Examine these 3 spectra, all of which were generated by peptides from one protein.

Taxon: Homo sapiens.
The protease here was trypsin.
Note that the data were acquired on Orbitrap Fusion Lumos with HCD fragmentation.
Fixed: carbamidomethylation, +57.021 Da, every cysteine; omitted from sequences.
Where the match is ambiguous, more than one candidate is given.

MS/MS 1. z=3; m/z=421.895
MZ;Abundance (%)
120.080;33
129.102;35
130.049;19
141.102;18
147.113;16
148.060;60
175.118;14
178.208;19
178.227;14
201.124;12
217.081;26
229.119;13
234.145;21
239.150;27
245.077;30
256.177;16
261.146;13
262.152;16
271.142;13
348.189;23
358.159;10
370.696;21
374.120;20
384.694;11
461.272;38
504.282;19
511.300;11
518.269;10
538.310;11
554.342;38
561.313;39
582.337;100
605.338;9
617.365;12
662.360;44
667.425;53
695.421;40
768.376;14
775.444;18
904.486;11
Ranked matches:
  FK(gg)QEGVLNSK	99%
Ions assigned: 120.080 = F immonium | 129.102 = y1-H2O | 147.113 = y1 | 234.145 = y2 | 348.189 = y3 | 461.272 = y4 | 518.269 = b3 | 617.365 = y6

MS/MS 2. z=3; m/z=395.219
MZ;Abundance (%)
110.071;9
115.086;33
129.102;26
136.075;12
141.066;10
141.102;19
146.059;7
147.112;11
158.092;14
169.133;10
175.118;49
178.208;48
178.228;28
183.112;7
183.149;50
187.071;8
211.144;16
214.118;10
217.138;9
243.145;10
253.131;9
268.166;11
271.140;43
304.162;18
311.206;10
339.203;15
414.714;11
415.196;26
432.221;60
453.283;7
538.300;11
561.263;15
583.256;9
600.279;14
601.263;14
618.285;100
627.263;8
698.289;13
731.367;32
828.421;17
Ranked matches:
  LK(gg)PLGEQER	99%
Ions assigned: 158.092 = y1-NH3 | 175.118 = y1 | 183.149 = int. PL-CO | 187.071 = int. GE | 211.144 = int. PL | 268.166 = int. PLG | 304.162 = y2 | 339.203 = b2-NH3 | 414.714 = y7 2+ | 415.196 = y3-NH3 | 432.221 = y3 | 453.283 = b3 | 561.263 = y4 | 600.279 = y5-H2O | 601.263 = y5-NH3 | 618.285 = y5 | 731.367 = y6 | 828.421 = y7

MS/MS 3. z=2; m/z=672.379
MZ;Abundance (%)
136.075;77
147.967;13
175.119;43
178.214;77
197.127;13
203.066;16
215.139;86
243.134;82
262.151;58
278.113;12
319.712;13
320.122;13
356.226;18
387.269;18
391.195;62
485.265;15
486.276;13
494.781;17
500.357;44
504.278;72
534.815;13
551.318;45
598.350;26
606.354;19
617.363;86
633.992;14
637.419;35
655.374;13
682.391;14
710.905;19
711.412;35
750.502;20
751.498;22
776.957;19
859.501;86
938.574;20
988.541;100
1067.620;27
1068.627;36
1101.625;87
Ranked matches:
  ELLEK(gg)LIESR	99%
Ions assigned: 175.119 = y1 | 215.139 = a2 | 243.134 = b2 | 262.151 = y2 | 391.195 = y3 | 485.265 = b4 | 494.781 = y7 2+ | 504.278 = y4 | 551.318 = y8 2+ | 617.363 = y5 | 859.501 = y6 | 988.541 = y7 | 1101.625 = y8

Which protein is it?
Thimet oligopeptidase (THOP1, P52888).

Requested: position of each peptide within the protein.
LKPLGEQER (302-310), ELLEKLIESR (534-543), FKQEGVLNSK (627-636).

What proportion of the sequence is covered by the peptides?
In residues: 29 of 689, or 4%.